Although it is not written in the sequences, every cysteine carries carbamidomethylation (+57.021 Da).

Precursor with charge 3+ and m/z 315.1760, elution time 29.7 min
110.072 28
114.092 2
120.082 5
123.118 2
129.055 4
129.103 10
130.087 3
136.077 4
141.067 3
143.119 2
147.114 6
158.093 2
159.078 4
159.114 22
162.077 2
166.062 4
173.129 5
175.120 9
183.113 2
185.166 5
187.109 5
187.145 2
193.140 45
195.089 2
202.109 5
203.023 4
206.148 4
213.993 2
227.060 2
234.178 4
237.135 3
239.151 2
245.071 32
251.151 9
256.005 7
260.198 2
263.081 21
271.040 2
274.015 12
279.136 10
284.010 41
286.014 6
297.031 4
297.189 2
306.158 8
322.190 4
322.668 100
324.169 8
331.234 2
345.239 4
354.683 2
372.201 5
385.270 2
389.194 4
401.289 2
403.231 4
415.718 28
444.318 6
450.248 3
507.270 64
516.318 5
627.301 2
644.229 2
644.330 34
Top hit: LSVHGQFR
Posterior probability: 0.99
Modified residues: none
Chemical formula: C42H66N14O11
Monoisotopic mass: 942.5035 Da
Error: +2.8 ppm
Share of listed intensity explained: 53%
Bonds covered: 7 of 7
Order not fixed by the main ion series: none
Peaks accounted for:
175.120,y1+
322.190,y2+
450.248,y3+
507.270,y4+
644.330,y5+
322.668,y5++
372.201,y6++
415.718,y7++
158.093,y1-NH3+
627.301,y5-NH3+
183.113,b2-H2O+
173.129,a2+
159.114,internal SV-CO
187.109,internal SV
195.089,internal HG
237.135,internal VH
306.158,internal SVH-H2O
324.169,internal SVH
110.072,H immonium
120.082,F immonium

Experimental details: Material from Homo sapiens was analysed. Fragmentation by HCD.